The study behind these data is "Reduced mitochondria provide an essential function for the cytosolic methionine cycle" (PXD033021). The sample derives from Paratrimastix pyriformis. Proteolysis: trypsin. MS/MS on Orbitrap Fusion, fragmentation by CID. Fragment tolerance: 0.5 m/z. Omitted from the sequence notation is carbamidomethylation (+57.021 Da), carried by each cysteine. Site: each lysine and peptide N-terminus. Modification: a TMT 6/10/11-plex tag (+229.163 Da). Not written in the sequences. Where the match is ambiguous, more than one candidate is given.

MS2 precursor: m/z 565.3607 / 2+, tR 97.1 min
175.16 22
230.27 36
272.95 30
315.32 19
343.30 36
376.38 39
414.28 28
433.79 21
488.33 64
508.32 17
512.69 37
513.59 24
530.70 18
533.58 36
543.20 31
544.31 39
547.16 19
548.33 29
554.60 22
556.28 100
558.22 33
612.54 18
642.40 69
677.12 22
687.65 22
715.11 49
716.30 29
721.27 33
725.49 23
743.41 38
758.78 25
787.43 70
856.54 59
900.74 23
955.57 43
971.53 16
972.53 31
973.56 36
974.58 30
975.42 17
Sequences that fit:
- LAVETLVR (prob. 0.99)
PTMs: only the fixed ones
Calculated mass: 1128.7069 Da
Error: -0.1 ppm
Matched intensity: 42%
Bonds covered: 6 of 7
From protein: Uncharacterized protein (PAPYR_10728, A0ABQ8U5B0)
Position in protein: 590-597
Taxon: Paratrimastix pyriformis
Order not shown by the fragments: V3-E4
Assignments:
y1 175.16
a1 315.32
b1 343.30
b2 414.28
y4 488.33
prec-H2O 2+ 556.28
b4 642.40
b5-H2O 725.49
b5 743.41
y7 787.43
b6 856.54
b7 955.57